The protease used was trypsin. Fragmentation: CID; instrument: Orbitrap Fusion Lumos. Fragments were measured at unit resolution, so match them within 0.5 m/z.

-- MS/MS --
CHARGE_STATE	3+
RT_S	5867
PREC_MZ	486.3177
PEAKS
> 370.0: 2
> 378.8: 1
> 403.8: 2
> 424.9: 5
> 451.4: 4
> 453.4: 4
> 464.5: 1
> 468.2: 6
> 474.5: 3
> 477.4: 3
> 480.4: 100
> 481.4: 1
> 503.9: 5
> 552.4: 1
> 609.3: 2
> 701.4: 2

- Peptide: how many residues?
  It contains 8 residues.

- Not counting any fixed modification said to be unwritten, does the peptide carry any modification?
  Yes, report a TMTpro tag on the N-terminus and a TMTpro tag on K8.

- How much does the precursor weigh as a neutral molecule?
  (m/z − 1.00728) × 3 = 1455.931 Da.

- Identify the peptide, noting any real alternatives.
  [TMTpro]-GILLFGTK[TMTpro]
P(correct): 0.99
Competing matches: none

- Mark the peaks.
  424.9 b5²⁺, 451.4 y1, 453.4 b6²⁺, 480.4 precursor-H2O³⁺, 503.9 b7²⁺

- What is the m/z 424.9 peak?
  For m/z 424.9, the assignment is b5²⁺: the first 5 residues (GILLF), charge 2+.

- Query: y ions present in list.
  y1.